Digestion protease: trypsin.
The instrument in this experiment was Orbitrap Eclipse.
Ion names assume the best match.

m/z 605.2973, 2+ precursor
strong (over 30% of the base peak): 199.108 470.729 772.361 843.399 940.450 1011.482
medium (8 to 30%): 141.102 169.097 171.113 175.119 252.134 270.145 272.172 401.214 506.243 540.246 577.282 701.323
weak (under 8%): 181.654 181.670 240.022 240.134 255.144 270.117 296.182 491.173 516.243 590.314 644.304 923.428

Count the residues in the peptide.
The peptide is 12 residues long.

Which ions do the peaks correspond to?
175.12 (y_1) | 272.17 (y_2) | 401.21 (y_3) | 516.24 (y_4) | 644.30 (y_5) | 701.32 (y_6) | 772.36 (y_7) | 843.40 (y_8) | 940.45 (y_9) | 470.73 (y_9 2+) | 1011.48 (y_10) | 506.24 (y_10 2+) | 199.11 (b_2) | 270.15 (b_3) | 255.14 (y_2-NH3) | 923.43 (y_9-NH3) | 252.13 (b_3-H2O) | 171.11 (a_2) | 141.10 (PA-CO internal) | 169.10 (PA internal) | 240.13 (APA internal) | 540.25 (PAAGQD internal)

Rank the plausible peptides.
TPAPAAGQDEPR
Confidence: 99%

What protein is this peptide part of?
Probable CoA-transferase Rv1866 (Rv1866, P95149), residues 358 to 369.

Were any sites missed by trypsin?
It has none.